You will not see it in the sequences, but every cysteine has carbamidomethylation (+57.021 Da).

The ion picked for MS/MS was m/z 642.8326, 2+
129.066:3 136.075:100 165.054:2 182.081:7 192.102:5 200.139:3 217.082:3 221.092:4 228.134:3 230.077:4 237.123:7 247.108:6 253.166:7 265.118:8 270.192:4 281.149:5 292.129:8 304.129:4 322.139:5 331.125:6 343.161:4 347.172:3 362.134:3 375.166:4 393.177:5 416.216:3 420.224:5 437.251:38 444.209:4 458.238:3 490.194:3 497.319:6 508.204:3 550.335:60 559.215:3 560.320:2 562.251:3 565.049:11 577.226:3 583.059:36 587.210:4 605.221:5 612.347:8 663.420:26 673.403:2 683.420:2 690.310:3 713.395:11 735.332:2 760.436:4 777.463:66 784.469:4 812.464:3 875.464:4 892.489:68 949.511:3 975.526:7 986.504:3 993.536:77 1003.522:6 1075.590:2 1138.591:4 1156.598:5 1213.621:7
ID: AGYTDNIIRVY (prob. 99%)
Modified residues: none
Molecular formula: C58H89N15O18
Explained intensity: 82%
Backbone bonds with an ion: 10 of 10
From protein: Small ribosomal subunit protein RACK1 (rack-1, Q21215)
Position in protein: 307-317
Observed mass: 1283.651 Da
Residues the ladder does not order: none
Ions assigned:
182.081: y1
281.149: y2
437.251: y3
550.335: y4
663.420: y5
777.463: y6
892.489: y7
993.536: y8
1156.598: y9
1213.621: y10
129.066: b2
292.129: b3
393.177: b4
508.204: b5
735.332: b7
420.224: y3-NH3
760.436: y6-NH3
875.464: y7-NH3
975.526: y8-H2O
1138.591: y9-H2O
375.166: b4-H2O
490.194: b5-H2O
605.221: b6-NH3
986.504: b9-H2O
200.139: internal NI-CO
217.082: internal TD
221.092: internal GY
228.134: internal NI
230.077: internal DN
237.123: internal YT-CO
247.108: internal YT-H2O
265.118: internal YT
270.192: internal IR
304.129: internal GYT-H2O
322.139: internal GYT
331.125: internal TDN
343.161: internal DNI
444.209: internal TDNI
497.319: internal NIIR
136.075: Imm-Y

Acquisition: Origin (species): Caenorhabditis elegans. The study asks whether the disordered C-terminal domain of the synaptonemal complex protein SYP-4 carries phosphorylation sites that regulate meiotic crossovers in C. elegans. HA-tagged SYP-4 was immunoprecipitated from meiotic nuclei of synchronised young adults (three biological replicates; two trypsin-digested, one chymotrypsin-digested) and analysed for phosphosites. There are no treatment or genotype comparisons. Recorded for this sample: strain: syp-4::ha(ie29); gfp::cosa-1(meIs8); genotype: HA-tagged SYP-4, GFP-tagged COSA-1; material: meiotic nuclei from germline; time: young adult (48 hours after L1); medium: peptone-enriched nematode growth medium with E. coli OP50; treatment: bait: anti-HA antibody (SYP-4::HA); extract: anti-HA immunoprecipitation, in-gel digestion. The proteins were cleaved with chymotrypsin.